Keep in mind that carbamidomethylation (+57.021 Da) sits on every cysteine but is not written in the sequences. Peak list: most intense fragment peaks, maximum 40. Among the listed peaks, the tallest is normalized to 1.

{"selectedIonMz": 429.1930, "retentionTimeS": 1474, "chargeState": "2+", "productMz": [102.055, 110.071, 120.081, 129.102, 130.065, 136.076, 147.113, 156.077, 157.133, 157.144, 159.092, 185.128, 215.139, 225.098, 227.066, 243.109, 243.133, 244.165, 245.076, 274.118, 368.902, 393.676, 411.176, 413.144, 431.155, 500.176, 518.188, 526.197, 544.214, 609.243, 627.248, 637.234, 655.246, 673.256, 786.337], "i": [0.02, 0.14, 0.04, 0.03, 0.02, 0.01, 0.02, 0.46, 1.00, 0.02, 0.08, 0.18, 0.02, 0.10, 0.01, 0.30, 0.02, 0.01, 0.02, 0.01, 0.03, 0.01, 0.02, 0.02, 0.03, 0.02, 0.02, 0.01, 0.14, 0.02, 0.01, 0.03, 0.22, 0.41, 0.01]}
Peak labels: 102.06 Imm-E, 110.07 Imm-H, 156.08 y1, 157.13 a2, 159.09 Imm-W, 185.13 b2, 215.14 internal IE-CO, 225.10 y2-H2O, 227.07 internal ED-H2O, 243.11 y2, 243.13 internal IE, 245.08 internal ED, 274.12 internal WS, 393.68 y6²⁺, 411.18 y3-H2O, 413.14 internal EDW-H2O, 431.16 internal EDW, 518.19 internal EDWS, 526.20 y4-H2O, 544.21 y4, 655.25 y5-H2O, 673.26 y5, 786.34 y6
Hits: {"AIEDWSH": "99%"}
Peptide ends: one end was not made by the enzyme

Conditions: Sample conditions: run type: standard; material: synthetic tryptic peptide pool. Fragmentation by HCD; spectra measured on Orbitrap Fusion ETD. Origin: chemical peptide synthesis.